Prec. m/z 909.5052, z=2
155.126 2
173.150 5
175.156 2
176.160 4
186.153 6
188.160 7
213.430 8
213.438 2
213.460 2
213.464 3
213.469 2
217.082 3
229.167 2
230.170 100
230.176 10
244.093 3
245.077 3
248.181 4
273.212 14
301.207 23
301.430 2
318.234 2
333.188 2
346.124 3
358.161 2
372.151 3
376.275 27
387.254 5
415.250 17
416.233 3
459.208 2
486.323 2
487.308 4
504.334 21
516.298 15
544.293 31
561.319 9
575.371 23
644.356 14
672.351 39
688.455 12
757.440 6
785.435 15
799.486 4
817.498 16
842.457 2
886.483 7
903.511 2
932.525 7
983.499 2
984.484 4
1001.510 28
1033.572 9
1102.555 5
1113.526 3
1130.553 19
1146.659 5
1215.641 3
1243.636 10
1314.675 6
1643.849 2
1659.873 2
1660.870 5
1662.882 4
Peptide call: [TMT6plex]-ANEQLTDELAQK[TMT6plex] (0.99)
Formula: C72[13C]8H134N18[15N]2O27
Theoretical neutral mass: 1816.9936 Da
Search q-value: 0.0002
Neutral mass: 1816.996 Da
Order not fixed by the main ion series: none
Annotated peaks: 217.082 -> int(TD) | 230.170 -> tag ion | 244.093 -> int(NE) | 245.077 -> int(DE) | 273.212 -> a1 | 301.207 -> b1 | 346.124 -> int(TDE) | 358.161 -> int(DEL) | 372.151 -> int(NEQ) | 376.275 -> y1 | 387.254 -> a2 | 415.250 -> b2 | 459.208 -> int(LTDE) | 486.323 -> y2-H2O | 487.308 -> y2-NH3 | 504.334 -> y2 | 516.298 -> a3 | 544.293 -> b3 | 575.371 -> y3 | 644.356 -> a4 | 672.351 -> b4 | 688.455 -> y4 | 757.440 -> a5 | 785.435 -> b5 | 799.486 -> y5-H2O | 817.498 -> y5 | 886.483 -> b6 | 932.525 -> y6 | 983.499 -> b7-H2O | 984.484 -> b7-NH3 | 1001.510 -> b7 | 1033.572 -> y7 | 1102.555 -> a8 | 1113.526 -> b8-NH3 | 1130.553 -> b8 | 1146.659 -> y8 | 1215.641 -> a9 | 1243.636 -> b9 | 1314.675 -> b10

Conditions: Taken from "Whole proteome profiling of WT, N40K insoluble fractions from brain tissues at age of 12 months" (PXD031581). Sample from Mus musculus. Recorded for this sample: run type: fraction series; material: hippocampus; time: 12 months of age; extract: RIPA-insoluble fraction (8 M urea, 2% SDS); tmt mix: wild type and N40K transgenic; fraction: 28. Proteins were proteolysed with trypsin. Acquisition: HCD on Q Exactive HF.